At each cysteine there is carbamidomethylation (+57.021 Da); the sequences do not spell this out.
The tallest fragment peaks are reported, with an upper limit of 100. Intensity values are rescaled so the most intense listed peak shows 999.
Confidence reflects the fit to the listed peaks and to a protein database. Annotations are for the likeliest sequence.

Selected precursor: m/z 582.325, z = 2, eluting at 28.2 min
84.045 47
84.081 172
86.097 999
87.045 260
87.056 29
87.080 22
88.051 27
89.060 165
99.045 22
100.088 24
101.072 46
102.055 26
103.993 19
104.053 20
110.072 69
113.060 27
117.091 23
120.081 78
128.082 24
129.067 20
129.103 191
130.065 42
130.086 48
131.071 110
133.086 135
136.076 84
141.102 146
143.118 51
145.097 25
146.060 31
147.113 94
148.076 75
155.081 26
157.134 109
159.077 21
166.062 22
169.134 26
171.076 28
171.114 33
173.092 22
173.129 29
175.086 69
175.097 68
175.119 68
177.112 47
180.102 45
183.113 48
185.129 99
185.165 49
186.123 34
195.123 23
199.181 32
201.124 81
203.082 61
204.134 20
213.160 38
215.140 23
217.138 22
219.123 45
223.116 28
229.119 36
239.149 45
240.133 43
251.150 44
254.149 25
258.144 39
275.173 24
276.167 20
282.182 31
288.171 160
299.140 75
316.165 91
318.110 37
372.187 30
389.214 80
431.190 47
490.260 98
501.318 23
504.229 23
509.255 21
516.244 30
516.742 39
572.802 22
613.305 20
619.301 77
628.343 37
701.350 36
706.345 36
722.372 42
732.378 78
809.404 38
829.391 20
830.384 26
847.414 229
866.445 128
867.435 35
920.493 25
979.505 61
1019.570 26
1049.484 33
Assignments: 147.11 = y1 +K, 275.17 = y2 +Q, 389.21 = y4 +GG, 722.37 = y7 +GYL, 809.40 = y8 +S, 866.45 = y9 +G, 979.51 = y10 +I, 490.26 = y10²⁺, 185.13 = b2 +AL, 129.10 = y1-H2O, 130.09 = y1-NH3, 258.14 = y2-NH3, 372.19 = y4-NH3, 157.13 = a2, 84.05 = immonium Q-NH3, 84.08 = immonium K-NH3, 86.10 = immonium L/I, 101.07 = immonium Q, 136.08 = immonium Y
Sequences that fit:
* ALIGSGYLGGQK	confident
Formula: C52H86N14O16
Explained intensity: 38%
Backbone bonds with an ion: 7 of 11
Source protein: Peptidyl-tRNA hydrolase (pth, B0MFR5)
Organism: Anaerostipes caccae
Neutral mass: 1162.635 Da

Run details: The study covers Anaerostipes caccae and Pseudoramibacter alactolyticus. Experimental condition: material: cells; time: mid-exponential phase. The digestion used trypsin. MS/MS on Q Exactive, fragmentation by HCD.